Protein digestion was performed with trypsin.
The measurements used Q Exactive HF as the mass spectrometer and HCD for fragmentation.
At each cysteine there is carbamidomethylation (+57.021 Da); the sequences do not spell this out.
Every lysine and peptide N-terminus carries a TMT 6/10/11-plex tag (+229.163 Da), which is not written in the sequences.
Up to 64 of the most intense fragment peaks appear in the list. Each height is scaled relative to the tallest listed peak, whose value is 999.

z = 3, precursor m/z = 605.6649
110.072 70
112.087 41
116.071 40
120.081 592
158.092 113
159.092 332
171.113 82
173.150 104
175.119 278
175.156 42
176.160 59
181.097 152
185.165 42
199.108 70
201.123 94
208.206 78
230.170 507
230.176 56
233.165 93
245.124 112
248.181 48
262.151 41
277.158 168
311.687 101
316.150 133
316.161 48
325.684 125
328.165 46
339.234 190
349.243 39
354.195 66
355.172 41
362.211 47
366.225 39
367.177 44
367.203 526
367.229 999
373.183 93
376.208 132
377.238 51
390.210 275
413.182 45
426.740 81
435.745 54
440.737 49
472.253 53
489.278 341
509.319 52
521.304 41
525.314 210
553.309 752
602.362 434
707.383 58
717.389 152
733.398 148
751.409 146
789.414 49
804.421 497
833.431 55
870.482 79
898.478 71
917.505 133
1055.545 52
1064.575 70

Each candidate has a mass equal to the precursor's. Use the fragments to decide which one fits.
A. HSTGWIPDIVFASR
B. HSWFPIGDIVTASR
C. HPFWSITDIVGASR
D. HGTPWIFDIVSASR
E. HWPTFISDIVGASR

E
b and y ion matches: 3 for A, 3 for B, 7 for C, 3 for D and 16 for E.

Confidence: confident, 99%
Peak assignments: y1 (175.119) | y2 (262.151) | y4 (390.210) | y5 (489.278) | y6 (602.362) | y7 (717.389) | y8 (804.421) | y9 (917.505) | y10 (1064.575) | b1 (367.229) | b2 (553.309) | b2^2+ (277.158) | b3^2+ (325.684) | b4 (751.409) | b4^2+ (376.208) | b5 (898.478) | y1-NH3 (158.092) | y2-NH3 (245.124) | y3-NH3 (316.161) | y4-NH3 (373.183) | y5-NH3 (472.253) | b4-H2O (733.398) | b4-H2O^2+ (367.203) | b5-H2O^2+ (440.737) | a1 (339.234) | a2 (525.314) | a5 (870.482) | int. PT-CO (171.113) | int. PT-H2O (181.097) | int. PT (199.108) | int. IS (201.123) | int. ISD (316.150) | int. TFI (362.211) | imm H (110.072) | imm R-NH3 (112.087) | imm F (120.081) | imm W (159.092) | cleaved tag (230.170)